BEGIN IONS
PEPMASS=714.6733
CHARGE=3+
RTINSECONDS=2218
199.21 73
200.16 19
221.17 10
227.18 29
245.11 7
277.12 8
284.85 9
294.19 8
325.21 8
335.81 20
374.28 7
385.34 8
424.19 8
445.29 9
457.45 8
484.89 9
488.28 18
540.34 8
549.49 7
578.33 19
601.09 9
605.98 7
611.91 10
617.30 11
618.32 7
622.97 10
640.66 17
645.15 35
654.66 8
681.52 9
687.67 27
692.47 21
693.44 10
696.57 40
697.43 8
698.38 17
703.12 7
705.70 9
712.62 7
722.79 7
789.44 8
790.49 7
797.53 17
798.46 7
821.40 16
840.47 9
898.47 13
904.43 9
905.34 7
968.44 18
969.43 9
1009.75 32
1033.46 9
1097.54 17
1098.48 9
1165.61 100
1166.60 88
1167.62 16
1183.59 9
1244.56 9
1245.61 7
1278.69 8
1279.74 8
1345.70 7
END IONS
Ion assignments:
b4++ 245.11
y2-NH3 277.12
y2 294.19
b3 374.28
y8++ 484.89
b4 488.28
y9-H2O++ 540.34
y9++ 549.49
y5 578.33
y10++ 622.97
y6 692.47
y6 iso1 693.44
b6 698.38
y12++ 722.79
b7 797.53
b7 iso1 798.46
y7 821.40
b8 898.47
y8 968.44
y8 iso1 969.43
y9 1097.54
y9 iso1 1098.48
y10 1244.56
y10 iso1 1245.61
y11 1345.70
Interpretation: MNKNPIVTFEM[Oxidation]ENGNIM[Oxidation]K
Confidence: high
Mods: oxidation on M11 and oxidation on M17
Monoisotopic mass: 2140.9955 Da
Precursor error: +1.2 ppm
Intensity explained: 28%
Backbone bonds with an ion: 11 of 17
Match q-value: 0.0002
Protein's organism: Ruminiclostridium cellulolyticum
Neutral mass: 2140.998 Da
Residues whose order the peaks leave open: M1-K3, P5-I6, G14-I16, M17-K18

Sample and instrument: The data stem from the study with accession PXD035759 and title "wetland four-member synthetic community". The sample: organism: Ruminiclostridium cellulolyticum + Desulfovibrio vulgaris + Methanospirillum hungatei + Methanosaeta concilii; strain: H10 + Hildenborough + JF-1 + GP6; material: cells (quad-culture cell pellet); medium: modified VM medium with 10 g/L cellulose. The sample was digested using trypsin. Acquisition details: instrument LTQ Orbitrap Elite, fragmentation HCD. Low-resolution MS/MS; allow 0.5 m/z on fragment masses.